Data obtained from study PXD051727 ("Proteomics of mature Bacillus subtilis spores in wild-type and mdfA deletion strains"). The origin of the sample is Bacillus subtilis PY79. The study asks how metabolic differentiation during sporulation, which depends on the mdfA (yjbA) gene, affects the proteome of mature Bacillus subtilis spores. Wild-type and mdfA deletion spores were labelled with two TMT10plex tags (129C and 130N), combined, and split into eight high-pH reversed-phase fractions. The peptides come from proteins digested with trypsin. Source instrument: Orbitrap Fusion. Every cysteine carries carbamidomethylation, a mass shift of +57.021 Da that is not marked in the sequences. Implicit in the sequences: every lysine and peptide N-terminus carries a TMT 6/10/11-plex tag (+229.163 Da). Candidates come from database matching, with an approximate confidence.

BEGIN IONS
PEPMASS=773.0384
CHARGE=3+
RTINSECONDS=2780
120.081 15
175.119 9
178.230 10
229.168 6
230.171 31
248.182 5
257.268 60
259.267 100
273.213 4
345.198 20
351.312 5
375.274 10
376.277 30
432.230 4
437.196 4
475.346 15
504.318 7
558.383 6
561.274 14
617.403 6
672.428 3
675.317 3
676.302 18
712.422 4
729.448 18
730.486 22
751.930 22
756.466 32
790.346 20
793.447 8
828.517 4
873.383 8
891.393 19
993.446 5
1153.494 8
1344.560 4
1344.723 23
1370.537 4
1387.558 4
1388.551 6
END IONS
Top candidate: N[Deamidated]SEN[Deamidated]NTFDASNVGNM[Oxidation]VK [fair, 65%]; alternatively N[Deamidated]SENN[Deamidated]TFDASNVGNM[Oxidation]VK [speculative, 35%]
From protein: Uncharacterized protein YhcM (yhcM, P54597); Location: 45-61; Observed mass: 2316.093 Da
What each peak is, assuming the first:
376.277 y1
475.346 y2
793.447 y5
345.198 b1
432.230 b2
561.274 b3
676.302 b4
790.346 b5
891.393 b6
1153.494 b8
558.383 y3-CH4SO
672.428 y4-CH4SO
729.448 y5-CH4SO
828.517 y6-CH4SO
873.383 b6-H2O
120.081 imm. F
230.171 whole tag